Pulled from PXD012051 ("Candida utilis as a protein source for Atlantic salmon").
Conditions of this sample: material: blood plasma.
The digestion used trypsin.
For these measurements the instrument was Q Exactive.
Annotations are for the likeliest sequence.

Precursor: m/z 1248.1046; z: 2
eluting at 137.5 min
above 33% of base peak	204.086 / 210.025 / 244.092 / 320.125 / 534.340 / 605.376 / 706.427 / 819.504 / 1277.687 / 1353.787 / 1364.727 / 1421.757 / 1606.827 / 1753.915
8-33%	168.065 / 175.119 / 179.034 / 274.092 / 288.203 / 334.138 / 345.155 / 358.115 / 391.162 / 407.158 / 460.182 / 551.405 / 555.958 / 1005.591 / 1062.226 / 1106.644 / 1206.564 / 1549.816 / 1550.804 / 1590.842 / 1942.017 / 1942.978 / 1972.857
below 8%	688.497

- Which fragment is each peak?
  175.119: y1
288.203: y2
534.340: y4
605.376: y5
706.427: y6
819.504: y7
1005.591: y8
1106.644: y9
1277.687: y11
1364.727: y12
1421.757: y13
1549.816: y14
1606.827: y15
1753.915: y16
320.125: b3
391.162: b4
244.092: internal DGA
407.158: internal DGAY

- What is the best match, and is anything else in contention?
  FDGAYSTFGQGSGNTWLTAFVLR - 0.99

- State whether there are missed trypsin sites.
  No missed cleavages.

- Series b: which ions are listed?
  b3 and b4.

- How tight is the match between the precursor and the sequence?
  The computed m/z is 1248.1031; the error is therefore +1.2 ppm.